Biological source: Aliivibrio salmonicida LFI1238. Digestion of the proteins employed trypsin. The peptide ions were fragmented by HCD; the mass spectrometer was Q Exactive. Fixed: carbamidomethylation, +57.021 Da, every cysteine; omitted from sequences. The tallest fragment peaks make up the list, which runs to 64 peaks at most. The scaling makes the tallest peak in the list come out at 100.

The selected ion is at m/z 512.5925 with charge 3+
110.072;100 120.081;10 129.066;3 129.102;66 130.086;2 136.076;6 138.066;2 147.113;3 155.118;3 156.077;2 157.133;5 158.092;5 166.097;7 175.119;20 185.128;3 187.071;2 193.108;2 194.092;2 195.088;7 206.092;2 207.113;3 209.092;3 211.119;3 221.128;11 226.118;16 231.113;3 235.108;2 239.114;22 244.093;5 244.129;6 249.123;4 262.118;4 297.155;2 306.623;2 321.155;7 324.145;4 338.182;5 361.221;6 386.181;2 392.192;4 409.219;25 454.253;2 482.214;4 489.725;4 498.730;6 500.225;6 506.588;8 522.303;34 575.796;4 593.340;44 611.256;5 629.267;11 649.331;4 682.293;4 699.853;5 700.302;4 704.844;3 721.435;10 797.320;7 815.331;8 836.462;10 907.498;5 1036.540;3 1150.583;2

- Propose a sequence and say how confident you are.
  HTFNEADKAIAYR (prob. 99%)

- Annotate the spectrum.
  - immonium H, 110.07
- immonium F, 120.08
- immonium Y, 136.08
- internal AI-CO, 157.13
- y1-NH3, 158.09
- y1, 175.12
- internal AI, 185.13
- internal AD, 187.07
- internal AY-CO, 207.11
- a2, 211.12
- internal TF-CO, 221.13
- internal TF-H2O, 231.11
- internal AY, 235.11
- b2, 239.11
- internal NE, 244.09
- internal DK, 244.13
- internal TF, 249.12
- internal FN, 262.12
- b5-NH3^2+, 306.62
- y2-NH3, 321.16
- y2, 338.18
- y6^2+, 361.22
- b3, 386.18
- y3-NH3, 392.19
- y3, 409.22
- y8^2+, 454.25
- b4-H2O, 482.21
- b9-H2O^2+, 498.73
- b4, 500.23
- precursor-H2O^3+, 506.59
- y4, 522.30
- y10^2+, 575.80
- y5, 593.34
- b5-H2O, 611.26
- b5, 629.27
- y11^2+, 649.33
- b6-H2O, 682.29
- y12^2+, 699.85
- b6, 700.30
- y6, 721.44
- b7-H2O, 797.32
- b7, 815.33
- y7, 836.46
- y8, 907.50
- y9, 1036.54
- y10, 1150.58

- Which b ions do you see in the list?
  b2, b3, b4, b5, b6 and b7.

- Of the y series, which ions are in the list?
  y1, y2, y3, y4, y5, y6, y7, y8, y9, y10, y11 and y12.

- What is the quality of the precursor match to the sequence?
  Calc. m/z 512.5916, error +1.8 ppm.

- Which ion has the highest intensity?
  m/z 110.072 is assigned as immonium H, that is, the immonium ion of histidine.